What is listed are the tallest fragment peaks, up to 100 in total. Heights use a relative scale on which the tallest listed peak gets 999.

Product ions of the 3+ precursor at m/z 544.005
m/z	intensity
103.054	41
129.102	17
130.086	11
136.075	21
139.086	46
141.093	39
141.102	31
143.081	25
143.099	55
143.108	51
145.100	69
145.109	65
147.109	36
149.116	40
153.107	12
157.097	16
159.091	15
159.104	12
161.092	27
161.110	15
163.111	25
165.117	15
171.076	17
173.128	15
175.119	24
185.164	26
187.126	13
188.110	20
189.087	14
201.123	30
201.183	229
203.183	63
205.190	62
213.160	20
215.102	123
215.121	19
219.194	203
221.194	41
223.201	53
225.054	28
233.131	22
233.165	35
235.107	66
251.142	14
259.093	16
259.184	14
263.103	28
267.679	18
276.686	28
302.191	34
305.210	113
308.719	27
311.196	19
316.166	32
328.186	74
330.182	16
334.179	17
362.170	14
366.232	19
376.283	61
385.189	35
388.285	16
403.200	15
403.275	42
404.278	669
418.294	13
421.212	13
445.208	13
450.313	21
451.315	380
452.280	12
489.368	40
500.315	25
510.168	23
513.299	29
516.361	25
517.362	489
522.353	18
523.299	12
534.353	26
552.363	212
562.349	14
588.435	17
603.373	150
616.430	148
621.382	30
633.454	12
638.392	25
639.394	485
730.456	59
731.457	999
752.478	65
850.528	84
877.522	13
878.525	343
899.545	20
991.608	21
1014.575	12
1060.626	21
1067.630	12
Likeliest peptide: [iTRAQ8plex]-VIVDFLSTK[iTRAQ8plex]
ID confidence: 0.99
Calculated monoisotopic mass: 1628.9963 Da; Explained intensity: 68%; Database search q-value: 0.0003
Fragment assignments:
161.092,int(ST-CO)
171.076,int(ST-H2O)
173.128,int(LS-CO)
185.164,int(IV-CO)
189.087,int(ST)
201.123,int(LS)
213.160,int(IV)
215.102,int(VD)
235.107,int(DF-CO)
263.103,int(DF)
267.679,y2-H2O++
276.686,y2++
305.210,intact tag
311.196,y3-H2O++
328.186,int(IVD)
362.170,int(VDF)
376.283,a1
404.278,b1
451.315,y1
489.368,a2
517.362,b2
534.353,y2-H2O
552.363,y2
588.435,a3
616.430,b3
621.382,y3-H2O
639.394,y3
731.457,b4
752.478,y4
850.528,a5
878.525,b5
899.545,y5
991.608,b6
1014.575,y6
1060.626,b7-H2O

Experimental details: Organism of origin: Triticum aestivum. Sample details: strain: near-isogenic line pair qDSI.4B.1-8; material: flag leaf; time: 7 days after anthesis; fraction: 8. The proteins had been digested by trypsin. The spectra were recorded on Q Exactive HF.